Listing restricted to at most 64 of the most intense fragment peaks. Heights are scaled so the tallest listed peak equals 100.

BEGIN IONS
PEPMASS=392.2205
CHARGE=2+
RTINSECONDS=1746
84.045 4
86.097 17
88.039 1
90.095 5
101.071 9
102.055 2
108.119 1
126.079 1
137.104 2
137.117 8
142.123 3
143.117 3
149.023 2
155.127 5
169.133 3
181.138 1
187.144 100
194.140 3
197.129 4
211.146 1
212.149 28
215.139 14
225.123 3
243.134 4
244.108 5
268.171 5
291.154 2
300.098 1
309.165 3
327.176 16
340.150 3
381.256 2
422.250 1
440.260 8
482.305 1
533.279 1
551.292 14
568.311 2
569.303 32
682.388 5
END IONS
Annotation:
* 155.127 = y1
* 212.149 = y2
* 327.176 = y3
* 440.260 = y4
* 569.303 = y5
* 682.388 = y6
* 215.139 = b2
* 137.117 = y1-H2O
* 309.165 = y3-H2O
* 422.250 = y4-H2O
* 551.292 = y5-H2O
* 197.129 = b2-H2O
* 187.144 = a2
* 225.123 = internal-IE-H2O
* 243.134 = internal-IE
* 84.045 = immonium E-H2O
* 86.097 = immonium L/I
* 88.039 = immonium D
* 102.055 = immonium E
Top candidate: TIELDGK(+8)
Chance of being right: 99%
Modified residues: a heavy SILAC label on K7
Elemental formula: C27[13C]6H58N6[15N]2O13
Precursor error: -0.1 ppm
Explained intensity: 83%
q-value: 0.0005

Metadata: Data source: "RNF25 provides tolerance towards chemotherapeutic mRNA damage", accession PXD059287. The sample was prepared from Homo sapiens. Recorded for this sample: strain: HAP1; material: cells; dose: 5 µM; time: 4 hours; extract: diGly (ubiquitin remnant) peptide enrichment. Digestion protease: trypsin. Tandem mass spectra were obtained on Q Exactive Plus by means of HCD fragmentation.